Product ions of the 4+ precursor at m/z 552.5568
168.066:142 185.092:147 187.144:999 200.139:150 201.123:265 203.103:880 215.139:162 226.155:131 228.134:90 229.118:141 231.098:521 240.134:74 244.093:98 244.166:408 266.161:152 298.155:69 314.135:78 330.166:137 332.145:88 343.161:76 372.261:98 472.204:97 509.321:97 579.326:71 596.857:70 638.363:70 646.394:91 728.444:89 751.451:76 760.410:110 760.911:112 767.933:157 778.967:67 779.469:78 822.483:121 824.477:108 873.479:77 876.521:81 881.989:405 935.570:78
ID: TETIDLNEVEKLALEHKPK (almost certain, 99%)
Modified residues: none | Matched intensity: 85% | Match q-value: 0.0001 | From protein: Serine hydroxymethyltransferase (glyA, B5Y8G6)
Peak labels:
internal TI-CO 187.144
a2 203.103
b2 231.098
y2 244.166
y15++ 881.989
internal ID-CO 201.123
internal TI 215.139
y13++ 767.933
internal HK 266.161
internal LN-CO 200.139
internal ID 229.118
internal TID 330.166
y2-H2O 226.155
y7 822.483
y14++ 824.477
internal NE 244.093
y3 372.261
internal DLNE 472.204
y4 509.321
y11++ 646.394
internal LN 228.134
b3 332.145
b3-H2O 314.135
y8 935.570
y15-NH3++ 873.479
internal DLN 343.161
y6 751.451
y5 638.363
y10++ 596.857

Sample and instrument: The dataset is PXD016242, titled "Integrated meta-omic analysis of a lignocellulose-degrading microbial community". Sample details: organism: SEM1b microbial consortium (Ruminiclostridium thermocellum, Coprothermobacter proteolyticus, Methanothermobacter thermautotrophicus and others); material: cells from culture; medium: spruce cellulose medium; time: 23 h. The protein sample was treated with trypsin for digestion. The instrument in this experiment was Q Exactive; ions were fragmented by HCD.